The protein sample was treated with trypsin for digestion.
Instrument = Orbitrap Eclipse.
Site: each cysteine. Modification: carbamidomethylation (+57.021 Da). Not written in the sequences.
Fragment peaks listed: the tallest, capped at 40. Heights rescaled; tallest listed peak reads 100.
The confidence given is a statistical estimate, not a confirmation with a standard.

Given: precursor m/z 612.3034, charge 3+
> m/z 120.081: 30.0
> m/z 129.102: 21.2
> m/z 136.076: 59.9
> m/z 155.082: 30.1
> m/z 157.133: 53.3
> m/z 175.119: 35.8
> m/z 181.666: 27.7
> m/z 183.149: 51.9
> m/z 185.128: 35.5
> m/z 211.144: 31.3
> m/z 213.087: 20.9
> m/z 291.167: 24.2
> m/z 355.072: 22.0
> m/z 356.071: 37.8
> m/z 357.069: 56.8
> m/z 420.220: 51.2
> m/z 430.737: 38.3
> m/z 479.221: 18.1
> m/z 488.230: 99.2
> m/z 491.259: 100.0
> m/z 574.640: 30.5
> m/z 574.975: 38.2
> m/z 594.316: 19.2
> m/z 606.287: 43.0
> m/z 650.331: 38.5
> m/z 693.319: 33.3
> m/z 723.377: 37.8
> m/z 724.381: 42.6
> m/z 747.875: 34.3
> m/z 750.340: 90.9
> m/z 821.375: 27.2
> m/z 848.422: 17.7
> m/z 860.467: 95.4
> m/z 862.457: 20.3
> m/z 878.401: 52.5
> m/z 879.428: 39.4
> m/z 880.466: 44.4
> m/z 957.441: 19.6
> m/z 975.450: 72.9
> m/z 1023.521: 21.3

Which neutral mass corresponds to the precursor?
1833.888 Da; that is (m/z − 1.00728) times 3.

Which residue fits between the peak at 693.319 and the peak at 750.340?
That is a gap of 57.021, so it matches glycine (G) (residue mass 57.021).

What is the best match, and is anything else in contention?
ALAGFGLTEPGAGSDAGSTR
Est. probability: 0.99

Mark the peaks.
175.119: y1
420.220: y4
491.259: y5
606.287: y6
693.319: y7
750.340: y8
821.375: y9
878.401: y10
975.450: y11
488.230: y11++
185.128: b2
957.441: y11-H2O
479.221: y11-H2O++
157.133: a2
155.082: internal PG
120.081: imm F

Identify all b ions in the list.
b2.

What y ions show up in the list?
y1, y4, y5, y6, y7, y8, y9, y10 and y11.